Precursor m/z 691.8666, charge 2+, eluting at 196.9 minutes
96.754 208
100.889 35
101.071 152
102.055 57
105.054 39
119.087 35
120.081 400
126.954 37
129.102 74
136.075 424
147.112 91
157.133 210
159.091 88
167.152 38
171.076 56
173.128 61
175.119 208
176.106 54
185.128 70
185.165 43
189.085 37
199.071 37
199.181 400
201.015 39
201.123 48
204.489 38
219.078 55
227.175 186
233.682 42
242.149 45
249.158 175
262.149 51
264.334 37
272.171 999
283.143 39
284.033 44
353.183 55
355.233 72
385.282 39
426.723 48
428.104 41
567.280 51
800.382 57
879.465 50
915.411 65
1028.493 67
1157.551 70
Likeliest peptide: IIQLDNLADDPR, firm
Mods: none; Share of listed intensity explained: 42%; Bonds covered: 6 of 11; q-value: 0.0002; Precursor neutral mass: 1381.719 Da; Residues the ladder does not order: N6-D10
Peaks accounted for:
96.754 208 ?
100.889 35 ?
101.071 152 Imm-Q
102.055 57 ?
105.054 39 ?
119.087 35 ?
120.081 400 ?
126.954 37 ?
129.102 74 ?
136.075 424 ?
147.112 91 ?
157.133 210 ?
159.091 88 ?
167.152 38 ?
171.076 56 ?
173.128 61 ?
175.119 208 y1
176.106 54 ?
185.128 70 ?
185.165 43 ?
189.085 37 ?
199.071 37 ?
199.181 400 a2
201.015 39 ?
201.123 48 ?
204.489 38 ?
219.078 55 ?
227.175 186 b2
233.682 42 ?
242.149 45 ?
249.158 175 ?
262.149 51 ?
264.334 37 ?
272.171 999 y2
283.143 39 ?
284.033 44 ?
353.183 55 ?
355.233 72 b3
385.282 39 ?
426.723 48 ?
428.104 41 ?
567.280 51 ?
800.382 57 y7
879.465 50 ?
915.411 65 y8
1028.493 67 y9
1157.551 70 ?

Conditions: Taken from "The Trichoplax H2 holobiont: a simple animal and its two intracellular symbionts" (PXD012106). Material from Trichoplax sp. H2 was analysed. Sample details: material: whole animals. The proteins underwent trypsin digestion. How were the spectra acquired? On Q Exactive, using HCD.